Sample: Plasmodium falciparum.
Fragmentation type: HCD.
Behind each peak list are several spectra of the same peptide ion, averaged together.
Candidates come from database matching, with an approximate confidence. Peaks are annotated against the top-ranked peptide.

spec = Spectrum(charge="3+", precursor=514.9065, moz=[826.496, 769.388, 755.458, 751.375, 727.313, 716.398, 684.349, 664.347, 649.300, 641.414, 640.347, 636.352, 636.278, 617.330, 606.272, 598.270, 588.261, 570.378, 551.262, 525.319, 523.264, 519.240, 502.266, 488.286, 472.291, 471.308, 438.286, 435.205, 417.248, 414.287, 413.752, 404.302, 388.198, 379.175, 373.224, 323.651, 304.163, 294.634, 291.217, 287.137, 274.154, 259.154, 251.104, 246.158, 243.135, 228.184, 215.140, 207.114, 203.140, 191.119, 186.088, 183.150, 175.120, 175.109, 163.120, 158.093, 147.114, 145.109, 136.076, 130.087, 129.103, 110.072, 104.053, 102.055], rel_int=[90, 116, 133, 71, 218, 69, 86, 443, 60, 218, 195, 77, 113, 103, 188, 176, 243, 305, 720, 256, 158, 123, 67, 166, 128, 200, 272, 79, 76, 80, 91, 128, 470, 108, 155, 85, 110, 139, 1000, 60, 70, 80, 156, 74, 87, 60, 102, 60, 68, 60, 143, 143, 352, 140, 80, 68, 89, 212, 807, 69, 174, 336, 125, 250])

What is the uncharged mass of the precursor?
In daltons, 1541.698, from (m/z − 1.00728) × 3.

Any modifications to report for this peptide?
Yep: an iTRAQ 4-plex tag on the N-terminus.

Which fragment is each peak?
175.120 -> y1; 304.163 -> y2; 435.205 -> y3; 598.270 -> y4; 727.313 -> y5; 274.154 -> b1; 388.198 -> b2; 519.240 -> b3; 606.272 -> b4; 158.093 -> y1-NH3; 287.137 -> y2-NH3; 588.261 -> b4-H2O; 246.158 -> a1; 102.055 -> imm E; 104.053 -> imm M; 136.076 -> imm Y; 145.109 -> intact tag

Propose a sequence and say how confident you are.
1) [+144.1021]-ENMSPIEYMER | high